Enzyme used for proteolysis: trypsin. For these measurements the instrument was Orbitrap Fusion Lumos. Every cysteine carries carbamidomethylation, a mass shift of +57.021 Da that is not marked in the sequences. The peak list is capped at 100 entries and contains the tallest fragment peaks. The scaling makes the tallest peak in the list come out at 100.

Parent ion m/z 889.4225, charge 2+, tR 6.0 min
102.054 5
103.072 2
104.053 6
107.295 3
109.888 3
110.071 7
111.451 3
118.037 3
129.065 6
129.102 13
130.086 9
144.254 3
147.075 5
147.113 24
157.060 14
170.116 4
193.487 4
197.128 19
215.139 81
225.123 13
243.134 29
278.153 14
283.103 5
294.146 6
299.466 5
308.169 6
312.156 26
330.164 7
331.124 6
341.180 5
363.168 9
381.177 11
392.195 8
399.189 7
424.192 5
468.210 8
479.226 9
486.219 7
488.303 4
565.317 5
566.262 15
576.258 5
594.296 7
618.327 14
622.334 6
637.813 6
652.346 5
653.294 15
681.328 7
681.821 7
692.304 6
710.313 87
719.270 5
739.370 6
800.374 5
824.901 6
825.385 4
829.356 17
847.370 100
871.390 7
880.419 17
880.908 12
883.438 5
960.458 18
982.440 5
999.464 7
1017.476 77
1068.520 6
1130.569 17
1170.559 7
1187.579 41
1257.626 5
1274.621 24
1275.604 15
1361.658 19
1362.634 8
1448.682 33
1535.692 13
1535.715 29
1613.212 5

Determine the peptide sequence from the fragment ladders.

The precursor appears at m/z 889.4225 with charge 2+; its neutral mass is 1776.830 Da.

With water plus a proton (19.018) as the starting point, the y ladder from the C-terminus reads:
y1 147.113: +128.095 = K
y2 278.153: +131.040 = M
y3 392.195: +114.042 = N
y4 479.226: +87.031 = S
y5 566.262: +87.036 = S
y6 653.294: +87.032 = S
y7 710.313: +57.019 = G
y8 847.370: +137.057 = H
y9 960.458: +113.088 = L/I
y10 1017.476: +57.018 = G
y11 1130.569: +113.093 = L/I
y12 1187.579: +57.010 = G
y13 1274.621: +87.042 = S
y14 1361.658: +87.037 = S
y15 1448.682: +87.024 = S
y16 1535.715: +87.033 = S
The last y ion falls 242.12 short of MH+, which corresponds to a gap (could be E + L/I, or K + N, in either order)

From a start of one proton (1.007), the b ions read from the N-terminal end:
b2 243.134: +242.127 = a gap (could be E + L/I, or K + N, in either order)
b3 330.164: +87.030 = S
b ion 1068.520: +738.356 = an unresolved gap

Sequence with mass gaps: [242.127]SSSSGLGLHGSSSNMK. L is written for L/I.

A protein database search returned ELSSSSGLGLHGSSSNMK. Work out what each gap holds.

Gap 242.127 -> EL (242.127)
Whole peptide: calculated 1776.831 Da, measured 1776.830.

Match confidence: firm
Interpreted peaks: a1 = 102.054, M immonium = 104.053, H immonium = 110.071, y1-H2O = 129.102, y1-NH3 = 130.086, y1 = 147.113, a2 = 215.139, b2-H2O = 225.123, b2 = 243.134, y2 = 278.153, b3-H2O = 312.156, b3 = 330.164, y3 = 392.195, b4-H2O = 399.189, y4 = 479.226, b5-H2O = 486.219, y5 = 566.262, y12(2+) = 594.296, y13(2+) = 637.813, y6 = 653.294, y14(2+) = 681.328, y7-H2O = 692.304, y7 = 710.313, b9-H2O = 800.374, y17(2+) = 824.901, y8-H2O = 829.356, y8 = 847.370, p-H2O(2+) = 880.419, p-NH3(2+) = 880.908, y9 = 960.458, y10-H2O = 999.464, y10 = 1017.476, b11 = 1068.520, y11 = 1130.569, y12-NH3 = 1170.559, y12 = 1187.579, y13 = 1274.621, y14 = 1361.658, y15 = 1448.682, y16 = 1535.715